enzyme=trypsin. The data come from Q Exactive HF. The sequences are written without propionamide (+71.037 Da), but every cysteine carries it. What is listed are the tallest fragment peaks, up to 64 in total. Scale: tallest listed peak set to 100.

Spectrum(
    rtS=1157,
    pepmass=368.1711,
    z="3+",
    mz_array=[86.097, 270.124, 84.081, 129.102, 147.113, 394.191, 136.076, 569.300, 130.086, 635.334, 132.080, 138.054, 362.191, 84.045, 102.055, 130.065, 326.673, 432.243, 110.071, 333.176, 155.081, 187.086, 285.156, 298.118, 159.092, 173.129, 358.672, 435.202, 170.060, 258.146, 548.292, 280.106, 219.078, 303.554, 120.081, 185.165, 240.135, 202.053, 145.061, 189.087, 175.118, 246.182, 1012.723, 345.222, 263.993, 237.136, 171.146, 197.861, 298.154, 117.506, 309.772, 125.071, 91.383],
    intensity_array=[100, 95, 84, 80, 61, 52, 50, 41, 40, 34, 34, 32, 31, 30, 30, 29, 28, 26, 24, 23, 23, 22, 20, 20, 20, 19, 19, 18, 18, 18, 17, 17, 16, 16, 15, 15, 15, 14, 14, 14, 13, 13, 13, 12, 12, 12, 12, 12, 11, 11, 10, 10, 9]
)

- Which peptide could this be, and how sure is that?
  EWAM(ox)HVGEK (prob. 0.99)

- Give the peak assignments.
  147.11 is y(1), 333.18 is y(3), 432.24 is y(4), 569.30 is y(5), 285.16 is y(5)²⁺, 358.67 is y(6)²⁺, 394.19 is y(7)²⁺, 129.10 is y(1)-H2O, 130.09 is y(1)-NH3, 258.15 is y(2)-H2O, 326.67 is y(6)-CH4SO²⁺, 362.19 is y(7)-CH4SO²⁺, 298.12 is b(2)-H2O, 102.06 is a(1), 84.05 is imm. E-H2O, 84.08 is imm. K-NH3, 110.07 is imm. H, 159.09 is imm. W